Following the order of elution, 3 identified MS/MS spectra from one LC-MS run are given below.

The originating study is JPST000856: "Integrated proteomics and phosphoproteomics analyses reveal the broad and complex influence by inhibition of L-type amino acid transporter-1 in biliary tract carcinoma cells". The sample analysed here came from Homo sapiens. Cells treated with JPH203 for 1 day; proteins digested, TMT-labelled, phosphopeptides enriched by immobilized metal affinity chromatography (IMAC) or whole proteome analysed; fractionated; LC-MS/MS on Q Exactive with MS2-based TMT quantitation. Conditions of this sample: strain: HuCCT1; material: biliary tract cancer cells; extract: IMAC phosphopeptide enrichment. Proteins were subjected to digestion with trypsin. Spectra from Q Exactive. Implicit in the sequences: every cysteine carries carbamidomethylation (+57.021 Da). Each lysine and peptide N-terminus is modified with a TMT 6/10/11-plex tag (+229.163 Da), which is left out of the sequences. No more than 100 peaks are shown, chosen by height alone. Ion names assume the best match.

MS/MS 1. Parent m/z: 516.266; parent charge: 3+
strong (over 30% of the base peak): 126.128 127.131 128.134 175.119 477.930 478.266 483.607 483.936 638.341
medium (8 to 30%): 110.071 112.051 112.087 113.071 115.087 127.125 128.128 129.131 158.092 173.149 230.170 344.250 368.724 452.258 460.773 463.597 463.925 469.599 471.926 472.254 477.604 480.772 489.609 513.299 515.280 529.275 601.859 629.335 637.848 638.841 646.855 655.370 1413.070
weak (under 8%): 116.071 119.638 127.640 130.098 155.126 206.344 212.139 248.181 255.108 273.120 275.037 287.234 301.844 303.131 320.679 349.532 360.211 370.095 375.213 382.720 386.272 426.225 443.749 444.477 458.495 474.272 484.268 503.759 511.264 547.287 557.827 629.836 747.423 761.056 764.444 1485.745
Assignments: 175.119 (y1) | 386.272 (b1) | 764.444 (b5) | 382.720 (b5²⁺) | 460.773 (b6²⁺) | 629.335 (b9²⁺) | 158.092 (y1-NH3) | 273.120 (y2-NH3) | 472.254 (y4-H3PO4) | 529.275 (y5-H3PO4) | 503.759 (y9-H3PO4²⁺) | 513.299 (b3-NH3) | 747.423 (b5-NH3) | 452.258 (b6-NH3²⁺) | 480.772 (b7-NH3²⁺) | 637.848 (b10-H3PO4²⁺) | 483.607 (p-H3PO4³⁺) | 110.071 (imm H) | 112.087 (imm R-NH3) | 230.170 (cleaved tag) | 126.128 (reporter ion) | 127.125 (reporter ion) | 127.131 (reporter ion) | 128.128 (reporter ion) | 128.134 (reporter ion) | 129.131 (reporter ion) | 629.836 (b9²⁺ isotope)
Hits:
1) RGSPHRGS(ph)LDR - 99%

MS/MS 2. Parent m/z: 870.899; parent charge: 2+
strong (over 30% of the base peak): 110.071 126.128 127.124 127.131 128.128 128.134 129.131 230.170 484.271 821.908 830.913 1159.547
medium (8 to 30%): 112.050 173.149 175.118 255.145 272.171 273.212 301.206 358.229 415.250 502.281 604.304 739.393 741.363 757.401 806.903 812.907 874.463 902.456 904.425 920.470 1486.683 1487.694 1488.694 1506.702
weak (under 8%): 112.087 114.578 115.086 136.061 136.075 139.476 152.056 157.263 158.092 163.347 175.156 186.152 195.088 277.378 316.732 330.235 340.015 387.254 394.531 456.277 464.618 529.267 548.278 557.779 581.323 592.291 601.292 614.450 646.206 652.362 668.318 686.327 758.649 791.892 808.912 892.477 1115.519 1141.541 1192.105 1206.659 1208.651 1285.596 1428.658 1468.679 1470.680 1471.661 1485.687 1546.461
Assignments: 175.118 (y1) | 272.171 (y2) | 604.304 (y6) | 741.363 (y7) | 904.425 (y8) | 1159.547 (y11) | 301.206 (b1) | 358.229 (b2) | 415.250 (b3) | 158.092 (y1-NH3) | 255.145 (y2-NH3) | 529.267 (y5-H2O) | 1141.541 (y11-H2O) | 1285.596 (y13-H3PO4) | 484.271 (b4-H3PO4) | 581.323 (b5-H3PO4) | 652.362 (b6-H3PO4) | 739.393 (b7-H3PO4) | 902.456 (b8-H3PO4) | 592.291 (b11-H3PO4²⁺) | 686.327 (b13-H3PO4²⁺) | 273.212 (a1) | 330.235 (a2) | 387.254 (a3) | 821.908 (p-H3PO4²⁺) | 195.088 (int. HG) | 110.071 (imm H) | 112.087 (imm R-NH3) | 136.075 (imm Y) | 230.170 (cleaved tag) | 126.128 (reporter ion) | 127.124 (reporter ion) | 127.131 (reporter ion) | 128.128 (reporter ion) | 128.134 (reporter ion) | 129.131 (reporter ion)
Hits:
1) AGGS(ph)PASYHGSTSPR - 85%
2) AGGSPAS(ph)YHGSTSPR - 10%

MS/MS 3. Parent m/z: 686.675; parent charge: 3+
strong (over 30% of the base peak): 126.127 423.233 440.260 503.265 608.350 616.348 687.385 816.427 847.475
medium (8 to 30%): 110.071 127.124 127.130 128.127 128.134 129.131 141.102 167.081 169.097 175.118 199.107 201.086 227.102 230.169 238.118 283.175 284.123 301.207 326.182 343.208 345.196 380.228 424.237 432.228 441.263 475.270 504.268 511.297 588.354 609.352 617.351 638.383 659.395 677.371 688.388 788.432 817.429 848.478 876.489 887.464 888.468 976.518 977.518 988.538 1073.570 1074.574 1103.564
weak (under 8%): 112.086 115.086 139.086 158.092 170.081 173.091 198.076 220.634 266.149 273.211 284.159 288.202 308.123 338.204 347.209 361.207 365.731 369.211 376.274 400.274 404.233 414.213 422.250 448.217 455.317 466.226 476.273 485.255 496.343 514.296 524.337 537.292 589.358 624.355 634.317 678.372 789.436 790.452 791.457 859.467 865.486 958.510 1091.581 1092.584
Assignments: 175.118 (y1) | 343.208 (y3) | 440.260 (y4) | 220.634 (y4²⁺) | 511.297 (y5) | 608.350 (y6) | 345.196 (b1) | 432.228 (b2) | 503.265 (b3) | 616.348 (b4) | 816.427 (b6) | 887.464 (b7) | 158.092 (y1-NH3) | 326.182 (y3-NH3) | 422.250 (y4-H2O) | 423.233 (y4-NH3) | 677.371 (y7-H3PO4) | 790.452 (y8-H3PO4) | 847.475 (y9-H3PO4) | 976.518 (y10-H3PO4) | 1073.570 (y11-H3PO4) | 537.292 (y11-H3PO4²⁺) | 414.213 (b2-H2O) | 485.255 (b3-H2O) | 404.233 (a2) | 475.270 (a3) | 588.354 (a4) | 788.432 (a6) | 859.467 (a7) | 141.102 (int. AP-CO) | 169.097 (int. AP) | 173.091 (int. AE-CO) | 199.107 (int. PE-CO) | 201.086 (int. AE) | 227.102 (int. PE) | 266.149 (int. PAP) | 284.123 (int. PEG) | 112.086 (imm R-NH3) | 230.169 (cleaved tag) | 126.127 (reporter ion) | 127.124 (reporter ion) | 127.130 (reporter ion) | 128.127 (reporter ion) | 128.134 (reporter ion) | 129.131 (reporter ion) | 424.237 (y4-NH3 isotope) | 441.263 (y4 isotope) | 476.273 (a3 isotope) | 504.268 (b3 isotope) | 589.358 (a4 isotope) | 609.352 (y6 isotope) | 617.351 (b4 isotope) | 678.372 (y7-H3PO4 isotope) | 789.436 (a6 isotope) | 791.457 (y8-H3PO4 isotope) | 817.429 (b6 isotope) | 848.478 (y9-H3PO4 isotope) | 888.468 (b7 isotope) | 977.518 (y10-H3PO4 isotope) | 1074.574 (y11-H3PO4 isotope)
Hits:
1) DSALAEAPEGLS(ph)PAPPAR - 99%